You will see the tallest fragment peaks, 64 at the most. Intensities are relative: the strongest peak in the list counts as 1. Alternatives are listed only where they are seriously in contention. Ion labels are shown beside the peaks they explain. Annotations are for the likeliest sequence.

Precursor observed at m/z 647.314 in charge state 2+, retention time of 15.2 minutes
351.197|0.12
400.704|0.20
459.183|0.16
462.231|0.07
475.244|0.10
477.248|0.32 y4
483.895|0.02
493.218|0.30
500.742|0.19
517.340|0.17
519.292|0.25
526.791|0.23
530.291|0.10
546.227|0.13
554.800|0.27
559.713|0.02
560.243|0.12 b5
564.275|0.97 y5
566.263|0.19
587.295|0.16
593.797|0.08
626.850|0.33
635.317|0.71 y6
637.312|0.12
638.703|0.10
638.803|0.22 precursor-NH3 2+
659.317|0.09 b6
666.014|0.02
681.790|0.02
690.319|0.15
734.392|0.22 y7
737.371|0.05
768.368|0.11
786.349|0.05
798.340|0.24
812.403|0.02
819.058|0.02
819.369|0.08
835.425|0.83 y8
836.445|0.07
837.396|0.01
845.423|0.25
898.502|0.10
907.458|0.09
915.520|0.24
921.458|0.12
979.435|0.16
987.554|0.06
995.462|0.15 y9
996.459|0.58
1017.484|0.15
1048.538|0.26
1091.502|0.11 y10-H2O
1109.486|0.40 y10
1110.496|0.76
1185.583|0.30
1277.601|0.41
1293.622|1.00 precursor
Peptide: ALNC(cam)TVASQAMK 99%
Molecular formula: C52H92N16O18S2
Monoisotopic mass: 1292.6217 Da
Bond coverage: 7 of 11
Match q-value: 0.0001
Specificity: one end was not made by the enzyme
Residues whose order the peaks leave open: A1-L2, Q9-K12

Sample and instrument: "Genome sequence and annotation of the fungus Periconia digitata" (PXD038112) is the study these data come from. In terms of species, the sample is from Periconia digitata. Conditions of this sample: strain: Y3 (CNCM I-4278); material: mycelium. The digesting enzyme was trypsin. Tandem mass spectra were obtained on timsTOF Pro.